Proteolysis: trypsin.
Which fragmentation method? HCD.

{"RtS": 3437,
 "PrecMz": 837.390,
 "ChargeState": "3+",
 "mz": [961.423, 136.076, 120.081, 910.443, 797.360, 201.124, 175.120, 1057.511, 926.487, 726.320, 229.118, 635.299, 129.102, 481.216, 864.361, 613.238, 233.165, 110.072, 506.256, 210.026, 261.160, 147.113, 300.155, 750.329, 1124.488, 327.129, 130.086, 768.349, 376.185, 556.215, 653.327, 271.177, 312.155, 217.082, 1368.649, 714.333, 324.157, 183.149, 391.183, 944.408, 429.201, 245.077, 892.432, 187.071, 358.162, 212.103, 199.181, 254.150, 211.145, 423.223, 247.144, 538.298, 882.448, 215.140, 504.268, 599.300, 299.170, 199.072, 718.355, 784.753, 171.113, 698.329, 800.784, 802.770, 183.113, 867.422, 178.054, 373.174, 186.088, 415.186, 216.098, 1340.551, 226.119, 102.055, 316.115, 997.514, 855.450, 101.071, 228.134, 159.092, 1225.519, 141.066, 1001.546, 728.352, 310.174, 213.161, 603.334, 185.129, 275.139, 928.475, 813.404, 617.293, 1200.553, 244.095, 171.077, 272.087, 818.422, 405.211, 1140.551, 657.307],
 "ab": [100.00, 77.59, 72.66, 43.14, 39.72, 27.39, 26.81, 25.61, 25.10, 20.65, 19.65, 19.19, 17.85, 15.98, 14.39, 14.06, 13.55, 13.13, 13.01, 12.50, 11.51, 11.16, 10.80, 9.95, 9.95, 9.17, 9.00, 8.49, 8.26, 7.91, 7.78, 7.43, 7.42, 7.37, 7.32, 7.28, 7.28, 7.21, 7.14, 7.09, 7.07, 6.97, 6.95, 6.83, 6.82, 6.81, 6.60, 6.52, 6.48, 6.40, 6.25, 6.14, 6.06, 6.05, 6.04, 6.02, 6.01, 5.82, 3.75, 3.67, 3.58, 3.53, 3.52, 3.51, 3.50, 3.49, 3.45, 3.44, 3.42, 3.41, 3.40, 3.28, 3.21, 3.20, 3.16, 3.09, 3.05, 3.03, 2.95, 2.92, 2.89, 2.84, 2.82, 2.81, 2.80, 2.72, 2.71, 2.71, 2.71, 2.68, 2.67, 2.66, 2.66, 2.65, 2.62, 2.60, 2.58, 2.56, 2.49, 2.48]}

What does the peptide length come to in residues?
The peptide has 21 residues.

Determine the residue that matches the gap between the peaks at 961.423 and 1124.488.
The spacing comes out at 163.065. That corresponds to tyrosine (Y), residue mass 163.063.

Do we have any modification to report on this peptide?
Yes, modified as follows: acetylation on the N-terminus.

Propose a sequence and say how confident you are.
* [+42.0106]-DNFHGLAIFLDTYPNDETTER (99%)

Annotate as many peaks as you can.
102.055 [immonium E], 110.072 [immonium H], 120.081 [immonium F], 136.076 [immonium Y], 171.113 [internal GL], 175.120 [y1], 185.129 [internal LA], 199.072 [internal DT-H2O], 201.124 [internal LD-CO], 212.103 [internal PN], 217.082 [internal DT], 229.118 [internal LD], 233.165 [internal IF-CO], 244.095 [a2], 245.077 [internal DE], 261.160 [internal IF], 272.087 [b2], 327.129 [internal PND], 376.185 [internal FLD], 405.211 [y3], 481.216 [y8++], 506.256 [y4], 556.215 [b4], 613.238 [b5], 617.293 [y5-H2O], 635.299 [y5], 698.329 [a6], 726.320 [b6], 750.329 [y6], 797.360 [b7], 864.361 [y7], 882.448 [a8], 892.432 [b8-H2O], 910.443 [b8], 961.423 [y8], 1057.511 [b9], 1124.488 [y9], 1340.551 [y11], 1368.649 [b12-H2O]

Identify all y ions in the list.
y1, y3, y4, y5, y6, y7, y8, y9 and y11.

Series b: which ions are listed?
b2, b4, b5, b6, b7, b8 and b9.

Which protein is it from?
Vesicular integral-membrane protein VIP36 (LMAN2, Q12907), residues 152 to 172.

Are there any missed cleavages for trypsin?
Missed sites: 0.